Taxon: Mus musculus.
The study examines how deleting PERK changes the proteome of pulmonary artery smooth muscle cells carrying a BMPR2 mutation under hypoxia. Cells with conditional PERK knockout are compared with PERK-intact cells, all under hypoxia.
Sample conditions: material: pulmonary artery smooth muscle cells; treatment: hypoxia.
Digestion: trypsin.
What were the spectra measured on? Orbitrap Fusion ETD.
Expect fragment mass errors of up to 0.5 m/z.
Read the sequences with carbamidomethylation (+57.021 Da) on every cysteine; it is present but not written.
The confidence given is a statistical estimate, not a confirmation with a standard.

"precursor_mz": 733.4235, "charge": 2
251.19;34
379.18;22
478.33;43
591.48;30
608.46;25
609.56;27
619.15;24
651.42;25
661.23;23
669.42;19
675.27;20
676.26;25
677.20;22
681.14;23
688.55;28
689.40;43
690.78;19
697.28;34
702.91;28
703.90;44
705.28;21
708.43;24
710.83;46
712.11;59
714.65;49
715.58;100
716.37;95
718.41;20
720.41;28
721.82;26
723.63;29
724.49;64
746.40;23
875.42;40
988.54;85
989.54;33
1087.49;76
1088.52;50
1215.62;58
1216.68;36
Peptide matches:
1) LHKVIEASEIQAK 99%
PTMs: none
Calculated mass: 1464.8300 Da
Mass error: +1.6 ppm
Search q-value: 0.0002
Precursor neutral mass: 1464.832 Da
Order taken from the database: L1-H2, S8-K13
Marked peaks: y6 (675.27); y7 (746.40); y8 (875.42); y9 (988.54); y10 (1087.49); y11 (1215.62); y11^2 (608.46); b2 (251.19); b3 (379.18); b4 (478.33); b5 (591.48); b6 (720.41); prec-18^2 (724.49); y9 isotope (989.54); y10 isotope (1088.52); y11 isotope (1216.68)